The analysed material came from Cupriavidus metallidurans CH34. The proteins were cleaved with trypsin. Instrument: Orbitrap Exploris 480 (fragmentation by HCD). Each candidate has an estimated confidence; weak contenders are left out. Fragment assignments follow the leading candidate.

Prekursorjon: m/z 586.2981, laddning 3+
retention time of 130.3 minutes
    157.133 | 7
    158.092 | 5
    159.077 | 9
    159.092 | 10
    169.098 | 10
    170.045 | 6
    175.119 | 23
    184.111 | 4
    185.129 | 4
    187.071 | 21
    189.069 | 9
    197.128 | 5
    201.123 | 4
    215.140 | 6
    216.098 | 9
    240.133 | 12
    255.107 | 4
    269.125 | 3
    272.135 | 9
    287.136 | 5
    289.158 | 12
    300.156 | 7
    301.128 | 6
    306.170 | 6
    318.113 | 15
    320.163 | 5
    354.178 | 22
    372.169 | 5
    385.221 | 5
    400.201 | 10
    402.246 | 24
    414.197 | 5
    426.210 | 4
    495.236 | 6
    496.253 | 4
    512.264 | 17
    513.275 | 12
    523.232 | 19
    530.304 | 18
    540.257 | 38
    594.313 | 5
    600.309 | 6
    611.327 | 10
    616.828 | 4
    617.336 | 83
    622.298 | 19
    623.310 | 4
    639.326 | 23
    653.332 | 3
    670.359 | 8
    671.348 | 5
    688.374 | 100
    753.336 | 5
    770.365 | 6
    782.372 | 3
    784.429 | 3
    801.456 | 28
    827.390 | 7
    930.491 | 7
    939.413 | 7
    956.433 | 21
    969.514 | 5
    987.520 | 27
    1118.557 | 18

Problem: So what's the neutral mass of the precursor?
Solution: The m/z less the proton mass (1.00728), all multiplied by 3, is 1755.872 Da.

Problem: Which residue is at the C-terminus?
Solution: Arginine [R].

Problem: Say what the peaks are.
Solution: IA-28 internal at 157.133; y1-17 at 158.092; AS internal at 159.077; imm W at 159.092; b2 at 169.098; y1 at 175.119; IA internal at 185.129; GE internal at 187.071; MG internal at 189.069; SQ internal at 216.098; b3 at 240.133; ASQ-18 internal at 269.125; y2-17 at 272.135; ASQ internal at 287.136; y2 at 289.158; GEI internal at 300.156; NW internal at 301.128; MGE internal at 318.113; b4 at 354.178; ANW internal at 372.169; y3-17 at 385.221; y3 at 402.246; a5 at 512.264; y4-17 at 513.275; b5-17 at 523.232; y4 at 530.304; b5 at 540.257; y5-17 at 600.309; a6 at 611.327; y5 at 617.336; b6-17 at 622.298; b6 at 639.326; y6-18 at 670.359; y6-17 at 671.348; y6 at 688.374; b7-17 at 753.336; b7 at 770.365; y7-17 at 784.429; y7 at 801.456; b8 at 827.390; y8 at 930.491; b9-17 at 939.413; b9 at 956.433; y9-18 at 969.514; y9 at 987.520; y10 at 1118.557

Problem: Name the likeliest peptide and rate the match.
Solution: PAANWVMGEIASQLNR
How sure: almost certain, 99%

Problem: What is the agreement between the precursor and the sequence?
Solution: Theory gives m/z 586.2982; the error is then -0.1 ppm.

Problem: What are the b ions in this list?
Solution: b2, b3, b4, b5, b6, b7, b8 and b9.

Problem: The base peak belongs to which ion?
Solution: The m/z 688.374 peak is y6, meaning the last 6 residues (ASQLNR), charge 1+.

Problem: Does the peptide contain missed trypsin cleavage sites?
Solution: It has none.